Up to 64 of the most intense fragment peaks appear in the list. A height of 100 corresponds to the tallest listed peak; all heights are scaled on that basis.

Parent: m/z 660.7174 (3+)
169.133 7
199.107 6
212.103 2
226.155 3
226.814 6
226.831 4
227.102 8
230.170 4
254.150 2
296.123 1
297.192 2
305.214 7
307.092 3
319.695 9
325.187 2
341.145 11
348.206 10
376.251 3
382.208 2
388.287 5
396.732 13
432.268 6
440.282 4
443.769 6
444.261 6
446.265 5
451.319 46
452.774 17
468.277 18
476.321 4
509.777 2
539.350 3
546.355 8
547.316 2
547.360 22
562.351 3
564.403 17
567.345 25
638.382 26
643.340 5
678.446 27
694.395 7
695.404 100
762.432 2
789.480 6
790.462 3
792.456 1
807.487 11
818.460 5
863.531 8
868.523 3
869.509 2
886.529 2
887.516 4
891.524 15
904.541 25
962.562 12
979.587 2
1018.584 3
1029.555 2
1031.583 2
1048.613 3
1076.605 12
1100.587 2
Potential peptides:
1. [TMTpro]-YVAGPVANPENLK[TMTpro] 0.99
Modifications: a TMTpro tag on the N-terminus and a TMTpro tag on K13
Elemental formula: C78[13C]14H148N18[15N]4O25
Theoretical neutral mass: 1979.1337 Da
Mass error: -1.7 ppm
Share of listed intensity explained: 74%
Residues whose order the peaks leave open: none
Explained peaks: 199.107 is int(PE-CO), 212.103 is int(NP), 227.102 is int(PE), 254.150 is int(GPV), 305.214 is whole tag, 325.187 is int(VAGP), 341.145 is int(NPE), 382.208 is int(PVAN), 440.282 is a_1, 443.769 is y_5-H2O++, 444.261 is y_5-NH3++, 451.319 is y_1, 452.774 is y_5++, 468.277 is b_1, 539.350 is a_2, 564.403 is y_2, 567.345 is b_2, 638.382 is b_3, 678.446 is y_3, 695.404 is b_4, 789.480 is y_4-H2O, 790.462 is y_4-NH3, 792.456 is b_5, 807.487 is y_4, 863.531 is a_6, 886.529 is y_5-H2O, 887.516 is y_5-NH3, 891.524 is b_6, 904.541 is y_5, 962.562 is b_7, 1018.584 is y_6, 1048.613 is a_8, 1076.605 is b_8

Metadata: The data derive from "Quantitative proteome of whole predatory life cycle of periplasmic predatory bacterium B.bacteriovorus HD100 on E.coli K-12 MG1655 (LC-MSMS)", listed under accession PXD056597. The sample derives from Bdellovibrio bacteriovorus HD100. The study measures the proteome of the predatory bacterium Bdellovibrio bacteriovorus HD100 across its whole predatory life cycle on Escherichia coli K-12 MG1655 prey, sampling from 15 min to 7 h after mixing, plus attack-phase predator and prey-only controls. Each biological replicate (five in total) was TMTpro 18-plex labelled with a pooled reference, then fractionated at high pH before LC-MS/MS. Experimental condition: strain: HD100 and K-12 MG1655; material: cell pellet; genotype: wild type; medium: Ca/HEPES buffer. The proteins were cleaved with trypsin. Note that the instrument was Orbitrap Fusion Lumos.